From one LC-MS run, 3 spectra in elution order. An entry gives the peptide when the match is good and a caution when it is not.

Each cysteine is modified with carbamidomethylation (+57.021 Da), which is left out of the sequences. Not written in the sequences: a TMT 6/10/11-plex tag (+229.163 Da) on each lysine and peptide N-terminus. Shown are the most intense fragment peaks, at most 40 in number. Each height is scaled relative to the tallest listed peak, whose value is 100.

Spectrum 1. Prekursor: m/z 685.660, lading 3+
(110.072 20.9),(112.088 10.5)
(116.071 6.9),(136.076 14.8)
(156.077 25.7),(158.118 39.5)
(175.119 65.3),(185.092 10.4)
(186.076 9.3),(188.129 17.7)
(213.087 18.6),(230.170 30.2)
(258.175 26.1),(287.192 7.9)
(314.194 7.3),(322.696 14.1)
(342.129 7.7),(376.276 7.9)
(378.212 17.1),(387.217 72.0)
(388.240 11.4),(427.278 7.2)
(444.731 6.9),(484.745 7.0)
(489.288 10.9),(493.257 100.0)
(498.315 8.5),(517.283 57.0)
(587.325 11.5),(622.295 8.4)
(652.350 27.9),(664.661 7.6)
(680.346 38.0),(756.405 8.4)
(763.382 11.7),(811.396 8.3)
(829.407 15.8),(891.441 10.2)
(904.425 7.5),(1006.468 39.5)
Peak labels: 175.119 y1+; 258.175 y4++; 322.696 y5++; 387.217 y6++; 444.731 y7++; 493.257 y8++; 287.192 b1+; 388.240 b2+; 517.283 b3+; 680.346 b4+; 314.194 y2-NH3+; 427.278 y3-NH3+; 498.315 y4-NH3+; 756.405 y6-NH3+; 378.212 y6-H2O++; 484.745 y8-NH3++; 763.382 b5-CH4SO+; 891.441 b6-CH4SO+; 1006.468 b7-CH4SO+; 489.288 a3+; 652.350 a4+; 185.092 int DP-CO; 213.087 int DP; 342.129 int PDE; 112.088 imm. R-NH3; 136.076 imm. Y; 230.170 tag ion
Best hit: GTEYM[Oxidation]QDPDEEALRR [0.98]

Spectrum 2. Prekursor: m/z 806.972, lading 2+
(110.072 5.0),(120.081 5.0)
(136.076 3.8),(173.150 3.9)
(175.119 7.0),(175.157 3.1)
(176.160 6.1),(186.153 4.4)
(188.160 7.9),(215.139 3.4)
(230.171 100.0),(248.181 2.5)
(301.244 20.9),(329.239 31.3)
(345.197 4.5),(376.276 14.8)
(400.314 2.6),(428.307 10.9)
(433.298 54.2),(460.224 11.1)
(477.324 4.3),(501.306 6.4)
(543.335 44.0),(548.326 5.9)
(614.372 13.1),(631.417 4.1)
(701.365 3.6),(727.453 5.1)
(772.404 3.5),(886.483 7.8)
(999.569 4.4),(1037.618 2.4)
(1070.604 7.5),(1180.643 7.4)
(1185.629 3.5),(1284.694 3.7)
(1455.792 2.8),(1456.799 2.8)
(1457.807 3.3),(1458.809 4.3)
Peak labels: 376.276 y1+; 433.298 y2+; 548.326 y3+; 886.483 y7+; 999.569 y8+; 1070.604 y9+; 1185.629 y10+; 1284.694 y11+; 329.239 b1+; 428.307 b2+; 543.335 b3+; 614.372 b4+; 727.453 b5+; 1180.643 b10+; 301.244 a1+; 400.314 a2+; 230.171 tag ion
Best hit: VVDALGN[Ammonia-loss]AIDGK [0.70]

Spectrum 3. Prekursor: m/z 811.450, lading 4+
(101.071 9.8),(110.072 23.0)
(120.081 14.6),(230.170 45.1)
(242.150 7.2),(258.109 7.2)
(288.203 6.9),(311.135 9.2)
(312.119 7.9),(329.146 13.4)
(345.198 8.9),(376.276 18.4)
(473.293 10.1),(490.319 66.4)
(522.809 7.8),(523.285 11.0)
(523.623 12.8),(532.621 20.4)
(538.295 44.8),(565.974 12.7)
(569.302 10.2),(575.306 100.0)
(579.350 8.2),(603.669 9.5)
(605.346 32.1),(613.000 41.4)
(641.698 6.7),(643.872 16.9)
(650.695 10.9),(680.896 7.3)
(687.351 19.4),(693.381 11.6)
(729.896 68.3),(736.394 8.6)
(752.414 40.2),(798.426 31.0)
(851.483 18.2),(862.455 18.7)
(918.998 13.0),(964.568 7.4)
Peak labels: 376.276 y1+; 490.319 y2+; 605.346 y3+; 752.414 y4+; 851.483 y5+; 964.568 y6+; 345.198 b1+; 687.351 b4+; 522.809 b5++; 579.350 b6++; 643.872 b7++; 729.896 b9++; 798.426 b10++; 532.621 b10+++; 862.455 b11++; 575.306 b11+++; 918.998 b12++; 613.000 b12+++; 650.695 b13+++; 693.381 b14+++; 736.394 b15+++; 473.293 y2-NH3+; 242.150 int QL; 258.109 int QE; 311.135 int QEA-H2O; 329.146 int QEA; 101.071 imm. Q; 110.072 imm. H; 120.081 imm. F; 230.170 tag ion
Best hit: N[Deamidated]NIDKLEGDHQLIQEALVFDNK with an M+1 precursor [0.90]

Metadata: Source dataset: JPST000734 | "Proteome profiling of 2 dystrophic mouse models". The sample derives from Mus musculus. The digest was prepared with trypsin. Recorded with HCD fragmentation (instrument: Q Exactive).